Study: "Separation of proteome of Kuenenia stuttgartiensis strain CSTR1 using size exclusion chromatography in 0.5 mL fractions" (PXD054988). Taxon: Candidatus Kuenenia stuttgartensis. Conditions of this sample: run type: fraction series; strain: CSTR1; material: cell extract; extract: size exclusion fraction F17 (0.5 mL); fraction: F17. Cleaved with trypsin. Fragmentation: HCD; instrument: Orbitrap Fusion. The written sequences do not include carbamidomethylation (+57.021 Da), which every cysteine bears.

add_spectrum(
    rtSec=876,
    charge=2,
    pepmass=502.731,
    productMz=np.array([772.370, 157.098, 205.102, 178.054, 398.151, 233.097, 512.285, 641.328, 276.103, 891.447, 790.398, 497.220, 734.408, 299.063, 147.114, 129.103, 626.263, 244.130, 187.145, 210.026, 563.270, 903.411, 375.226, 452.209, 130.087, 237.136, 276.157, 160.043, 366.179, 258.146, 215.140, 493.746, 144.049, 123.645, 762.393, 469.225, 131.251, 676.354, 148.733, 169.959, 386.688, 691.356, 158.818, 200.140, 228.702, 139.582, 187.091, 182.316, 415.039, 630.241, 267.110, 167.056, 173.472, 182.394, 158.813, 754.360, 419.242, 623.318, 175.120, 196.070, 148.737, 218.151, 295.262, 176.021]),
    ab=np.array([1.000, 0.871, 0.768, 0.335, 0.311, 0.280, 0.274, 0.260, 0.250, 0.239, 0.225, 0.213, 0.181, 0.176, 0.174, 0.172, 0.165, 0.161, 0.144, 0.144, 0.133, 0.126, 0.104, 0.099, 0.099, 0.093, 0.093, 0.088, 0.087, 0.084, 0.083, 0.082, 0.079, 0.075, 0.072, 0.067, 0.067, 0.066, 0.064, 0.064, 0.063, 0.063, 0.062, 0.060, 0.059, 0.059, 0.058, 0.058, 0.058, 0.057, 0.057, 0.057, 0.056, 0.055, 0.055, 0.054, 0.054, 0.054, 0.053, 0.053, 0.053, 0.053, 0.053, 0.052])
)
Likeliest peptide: TMMEHVEK, probability 99%
Monoisotopic mass: 1003.4467 Da
Intensity explained: 46%
Bond coverage: 7 of 7
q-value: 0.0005
Source protein: Histidinol-phosphate aminotransferase (hisC, A0A2C9CC12)
Stretches of unproven order: none
Labelled peaks: 147.114 y1; 276.157 y2; 375.226 y3; 512.285 y4; 641.328 y5; 772.370 y6; 386.688 y6^2; 903.411 y7; 452.209 y7^2; 233.097 b2; 630.241 b5; 129.103 y1-H2O; 130.087 y1-NH3; 258.146 y2-H2O; 623.318 y5-H2O; 754.360 y6-H2O; 205.102 a2; 366.179 int. EHV; 398.151 int. MEH; 497.220 int. MEHV